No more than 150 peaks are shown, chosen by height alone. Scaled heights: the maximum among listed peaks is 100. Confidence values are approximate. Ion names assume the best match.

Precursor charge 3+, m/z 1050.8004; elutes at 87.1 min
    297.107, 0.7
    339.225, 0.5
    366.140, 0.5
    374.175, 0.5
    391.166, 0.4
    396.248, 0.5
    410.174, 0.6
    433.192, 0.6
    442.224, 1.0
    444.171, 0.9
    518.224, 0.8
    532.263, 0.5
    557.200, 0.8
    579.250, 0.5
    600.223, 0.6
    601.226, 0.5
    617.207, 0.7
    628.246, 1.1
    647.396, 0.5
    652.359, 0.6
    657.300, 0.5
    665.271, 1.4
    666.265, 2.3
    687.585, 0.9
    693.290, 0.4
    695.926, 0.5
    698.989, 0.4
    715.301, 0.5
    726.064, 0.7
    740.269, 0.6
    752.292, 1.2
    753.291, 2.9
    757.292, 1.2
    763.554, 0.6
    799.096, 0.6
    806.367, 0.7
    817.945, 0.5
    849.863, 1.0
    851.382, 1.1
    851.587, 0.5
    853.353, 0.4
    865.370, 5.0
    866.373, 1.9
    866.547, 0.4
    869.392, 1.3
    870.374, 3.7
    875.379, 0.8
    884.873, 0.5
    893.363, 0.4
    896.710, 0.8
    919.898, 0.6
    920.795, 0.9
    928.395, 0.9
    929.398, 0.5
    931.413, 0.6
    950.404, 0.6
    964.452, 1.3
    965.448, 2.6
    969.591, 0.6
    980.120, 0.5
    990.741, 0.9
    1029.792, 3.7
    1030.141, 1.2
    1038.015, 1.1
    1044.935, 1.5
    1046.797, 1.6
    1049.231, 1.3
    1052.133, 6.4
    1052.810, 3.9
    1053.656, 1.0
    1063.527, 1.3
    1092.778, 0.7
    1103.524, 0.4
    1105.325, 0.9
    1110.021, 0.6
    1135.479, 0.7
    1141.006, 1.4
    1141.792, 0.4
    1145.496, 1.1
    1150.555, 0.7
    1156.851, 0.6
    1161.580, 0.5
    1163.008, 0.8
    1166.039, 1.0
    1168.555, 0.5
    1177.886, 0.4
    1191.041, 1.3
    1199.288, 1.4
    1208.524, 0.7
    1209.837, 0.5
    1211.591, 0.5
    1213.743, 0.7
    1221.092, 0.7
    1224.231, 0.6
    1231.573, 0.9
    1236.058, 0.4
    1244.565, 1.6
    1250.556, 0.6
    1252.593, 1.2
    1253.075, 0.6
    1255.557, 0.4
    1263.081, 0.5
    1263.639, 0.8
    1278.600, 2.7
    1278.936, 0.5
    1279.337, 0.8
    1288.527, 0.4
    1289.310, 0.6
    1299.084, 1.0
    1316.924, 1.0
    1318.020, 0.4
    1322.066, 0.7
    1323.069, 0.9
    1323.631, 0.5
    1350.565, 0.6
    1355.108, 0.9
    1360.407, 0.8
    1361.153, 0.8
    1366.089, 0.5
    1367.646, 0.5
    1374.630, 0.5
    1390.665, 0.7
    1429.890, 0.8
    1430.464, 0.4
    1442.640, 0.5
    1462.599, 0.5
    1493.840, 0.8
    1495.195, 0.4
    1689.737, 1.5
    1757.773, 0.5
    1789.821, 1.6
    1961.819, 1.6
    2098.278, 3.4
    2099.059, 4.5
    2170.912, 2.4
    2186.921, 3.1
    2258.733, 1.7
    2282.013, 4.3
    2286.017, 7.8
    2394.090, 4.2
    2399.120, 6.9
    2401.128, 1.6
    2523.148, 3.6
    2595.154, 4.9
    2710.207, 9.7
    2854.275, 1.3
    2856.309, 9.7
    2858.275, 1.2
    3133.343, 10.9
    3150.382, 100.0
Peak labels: parent at 3150.382 | b20 at 2286.017 | b21 at 2399.120 | y7 at 865.370 | y21-CH4SO at 2394.090 | b19 at 2186.921 | y7 isotope at 866.373 | y5 at 665.271 | y8 at 964.452 | b21-H2O++ at 1191.041 | y9 at 1063.527 | y6 at 752.292 | y4 at 518.224 | b10-NH3 at 1135.479 | y10 at 1150.555 | y7++ at 433.192 | b16++ at 950.404 | y9++ at 532.263 | b12 at 1367.646 | b24-NH3++ at 1366.089
Match: TLYDAELSQMQSHIS(ph)DTSVVLSM(ox)DNNR (prob. 15%); else TLYDAELSQMQSHISDTS(ph)VVLSM(ox)DNNR (prob. 10%); else TLYDAELSQMQS(ph)HISDTSVVLSM(ox)DNNR (prob. 10%); else TLYDAELS(ph)QMQSHISDTSVVLSM(ox)DNNR (prob. 5%)
Same sequence; the site is what is uncertain.

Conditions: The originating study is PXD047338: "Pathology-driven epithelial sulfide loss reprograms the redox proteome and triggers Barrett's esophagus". The sample was sourced from Homo sapiens. The sample: material: esophageal biopsy. The sample was digested using trypsin. Instrument of acquisition: timsTOF Pro 2.